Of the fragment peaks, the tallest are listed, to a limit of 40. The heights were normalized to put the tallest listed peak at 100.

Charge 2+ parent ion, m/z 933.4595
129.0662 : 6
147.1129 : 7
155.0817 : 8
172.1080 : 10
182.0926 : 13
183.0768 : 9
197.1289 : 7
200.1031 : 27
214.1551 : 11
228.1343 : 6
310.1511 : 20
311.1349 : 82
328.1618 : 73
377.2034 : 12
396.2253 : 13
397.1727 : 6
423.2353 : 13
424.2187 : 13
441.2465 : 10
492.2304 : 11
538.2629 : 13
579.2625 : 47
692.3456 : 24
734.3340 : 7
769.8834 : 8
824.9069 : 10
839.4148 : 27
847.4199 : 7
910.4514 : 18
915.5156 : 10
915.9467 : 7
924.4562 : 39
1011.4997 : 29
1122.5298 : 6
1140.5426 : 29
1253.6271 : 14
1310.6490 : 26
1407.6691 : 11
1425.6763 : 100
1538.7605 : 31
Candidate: QAQIN(+0.98)GLETAFISDTEK - secure, 99%
Mods: deamidation on N5; Matched intensity: 89%; Bonds covered: 14 of 16; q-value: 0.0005; Measured neutral mass: 1864.904 Da
Fragment annotation:
mz,ion
147.1129,y1
377.2034,y3
492.2304,y4
579.2625,y5
692.3456,y6
839.4148,y7
910.4514,y8
1011.4997,y9
1140.5426,y10
1253.6271,y11
1310.6490,y12
1425.6763,y13
1538.7605,y14
769.8834,y14++
200.1031,b2
328.1618,b3
441.2465,b4
1122.5298,y10-H2O
1407.6691,y13-H2O
824.9069,y15-H2O++
182.0926,b2-H2O
183.0768,b2-NH3
310.1511,b3-H2O
311.1349,b3-NH3
423.2353,b4-H2O
424.2187,b4-NH3
538.2629,b5-H2O
172.1080,a2
924.4562,precursor-H2O++

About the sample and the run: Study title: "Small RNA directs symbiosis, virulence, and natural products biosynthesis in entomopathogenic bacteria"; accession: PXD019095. The origin of the sample is Photorhabdus laumondii. The protease used was trypsin. The data come from Q Exactive.